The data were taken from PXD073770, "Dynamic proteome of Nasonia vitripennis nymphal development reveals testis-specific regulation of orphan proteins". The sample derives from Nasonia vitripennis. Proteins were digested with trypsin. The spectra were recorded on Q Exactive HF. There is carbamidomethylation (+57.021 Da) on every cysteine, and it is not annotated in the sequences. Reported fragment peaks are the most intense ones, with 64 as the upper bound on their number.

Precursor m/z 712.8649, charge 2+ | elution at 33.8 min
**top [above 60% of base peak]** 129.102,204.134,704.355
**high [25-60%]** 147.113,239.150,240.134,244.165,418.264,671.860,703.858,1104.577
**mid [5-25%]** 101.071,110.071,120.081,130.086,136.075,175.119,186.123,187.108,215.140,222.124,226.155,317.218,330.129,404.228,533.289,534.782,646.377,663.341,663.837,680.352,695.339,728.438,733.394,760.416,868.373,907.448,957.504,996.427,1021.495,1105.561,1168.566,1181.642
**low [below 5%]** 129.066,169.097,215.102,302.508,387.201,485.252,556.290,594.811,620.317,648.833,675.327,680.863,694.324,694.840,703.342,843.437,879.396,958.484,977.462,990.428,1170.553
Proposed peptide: QKFNM(ox)NLDTLGK
Estimated confidence: 99%
Mods: oxidation on M5; Cleavages seen: 11 of 11; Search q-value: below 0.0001; Organism: Nasonia vitripennis; Observed mass: 1423.715 Da; Order not fixed by the main ion series: none
Peak assignments: 147.11 is y1 +K, 204.13 is y2 +G, 317.22 is y3 +L, 418.26 is y4 +T, 533.29 is y5 +D, 646.38 is y6 +L, 760.42 is y7 +N, 907.45 is y8 +M(ox), 1021.50 is y9 +N, 1168.57 is y10 +F, 648.83 is y11^2+ +K, 404.23 is b3 +QKF, 129.10 is y1-H2O, 130.09 is y1-NH3, 186.12 is y2-H2O, 187.11 is y2-NH3, 239.15 is b2-H2O, 240.13 is b2-NH3, 387.20 is b3-NH3, 990.43 is b8-NH3, 101.07 is a1, 680.86 is precursor-CH4SO^2+, 703.86 is precursor-H2O^2+, 704.36 is precursor-NH3^2+, 215.14 is internal-TL, 120.08 is immonium F